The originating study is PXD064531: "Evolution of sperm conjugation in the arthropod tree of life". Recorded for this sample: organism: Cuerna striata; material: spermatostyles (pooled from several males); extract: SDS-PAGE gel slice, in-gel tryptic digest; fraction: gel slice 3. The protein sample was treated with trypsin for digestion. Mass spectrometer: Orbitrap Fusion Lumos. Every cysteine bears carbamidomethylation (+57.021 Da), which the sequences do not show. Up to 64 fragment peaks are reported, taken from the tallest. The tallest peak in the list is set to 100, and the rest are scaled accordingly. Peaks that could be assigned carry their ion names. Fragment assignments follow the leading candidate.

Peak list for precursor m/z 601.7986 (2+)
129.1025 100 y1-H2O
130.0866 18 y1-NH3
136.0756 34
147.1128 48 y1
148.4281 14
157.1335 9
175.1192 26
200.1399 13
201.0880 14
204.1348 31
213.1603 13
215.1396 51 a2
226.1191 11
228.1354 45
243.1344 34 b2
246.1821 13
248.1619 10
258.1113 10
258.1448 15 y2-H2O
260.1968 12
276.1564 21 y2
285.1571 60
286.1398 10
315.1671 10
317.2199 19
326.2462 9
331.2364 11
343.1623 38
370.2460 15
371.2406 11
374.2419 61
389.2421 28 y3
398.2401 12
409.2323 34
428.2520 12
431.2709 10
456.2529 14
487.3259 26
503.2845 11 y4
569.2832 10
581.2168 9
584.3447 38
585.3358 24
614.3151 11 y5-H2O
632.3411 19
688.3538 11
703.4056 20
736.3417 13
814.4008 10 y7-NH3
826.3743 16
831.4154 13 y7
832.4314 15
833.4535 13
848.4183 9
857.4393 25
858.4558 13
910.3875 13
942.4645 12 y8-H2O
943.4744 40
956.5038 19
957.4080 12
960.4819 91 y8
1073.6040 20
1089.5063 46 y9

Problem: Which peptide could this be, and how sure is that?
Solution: IEEAQENIEK (high)
Looks chimeric with: KIQEAGTEVVK, 2+, precursor 601.34. Ions: y2 (246.1821), b3 (370.2460), y7 (703.4056), b8 (857.4393), b9 (956.5038)